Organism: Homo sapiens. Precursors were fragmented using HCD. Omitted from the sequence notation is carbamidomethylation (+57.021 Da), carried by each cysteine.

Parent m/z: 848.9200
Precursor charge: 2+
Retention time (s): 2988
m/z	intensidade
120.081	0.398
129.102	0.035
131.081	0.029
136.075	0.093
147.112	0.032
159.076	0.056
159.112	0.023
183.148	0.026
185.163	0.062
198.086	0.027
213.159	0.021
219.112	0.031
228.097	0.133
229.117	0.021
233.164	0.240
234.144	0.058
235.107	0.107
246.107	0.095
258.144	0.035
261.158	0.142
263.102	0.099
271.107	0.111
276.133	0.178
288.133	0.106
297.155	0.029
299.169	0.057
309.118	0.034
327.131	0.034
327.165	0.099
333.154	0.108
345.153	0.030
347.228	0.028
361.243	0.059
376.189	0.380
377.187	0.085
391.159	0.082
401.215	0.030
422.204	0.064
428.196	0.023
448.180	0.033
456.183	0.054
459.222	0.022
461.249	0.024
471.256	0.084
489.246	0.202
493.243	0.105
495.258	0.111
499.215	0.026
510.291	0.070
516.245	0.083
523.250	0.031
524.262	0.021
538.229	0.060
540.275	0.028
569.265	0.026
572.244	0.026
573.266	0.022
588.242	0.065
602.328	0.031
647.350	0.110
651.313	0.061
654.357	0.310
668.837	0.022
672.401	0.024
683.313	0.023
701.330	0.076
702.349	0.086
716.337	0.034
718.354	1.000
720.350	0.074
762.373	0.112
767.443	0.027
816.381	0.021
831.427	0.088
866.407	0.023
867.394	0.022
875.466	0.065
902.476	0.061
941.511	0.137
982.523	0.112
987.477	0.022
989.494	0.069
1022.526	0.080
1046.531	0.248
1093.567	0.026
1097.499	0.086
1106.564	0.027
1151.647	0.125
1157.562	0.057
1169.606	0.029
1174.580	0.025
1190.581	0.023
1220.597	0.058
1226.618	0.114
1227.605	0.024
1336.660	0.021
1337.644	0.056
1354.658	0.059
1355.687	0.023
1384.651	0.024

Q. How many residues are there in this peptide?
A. Residue count: 15.

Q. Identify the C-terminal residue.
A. It is lysine (K).

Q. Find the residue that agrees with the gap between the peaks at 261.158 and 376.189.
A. That is a gap of 115.031, so it matches aspartate (D) (residue mass 115.027).

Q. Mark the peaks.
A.
y1	147.112
y3	422.204
y4	493.243
y6	718.354
y7	831.427
y8	902.476
y9	989.494
y9^2	495.258
y10	1046.531
y11	1174.580
b2	261.158
b3	376.189
b4	523.250
b5	651.313
b8	866.407
y1-H2O	129.102
y2-NH3	258.144
y6-CH4SO	654.357
y6-NH3	701.330
y7-CH4SO	767.443
y10-CH4SO	982.523
y11-NH3	1157.562
a2	233.164
int LD	229.117
int DF-CO	235.107
int DF	263.102
int FQ	276.133
int PQA	297.155
int FQG	333.154
int DFQ	391.159
int DFQG	448.180
int PQAM[Oxidation]Q	572.244
imm. F	120.081

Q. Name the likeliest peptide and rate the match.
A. FLDFQGSAIPQAM[Oxidation]QK (confidence 0.99)
Another precursor seems to contribute: SASVQGFFLNHYLSK (2+), giving b2 159.076, y2 234.144, b3 246.107, y3 347.228, y4 510.291, y5 647.350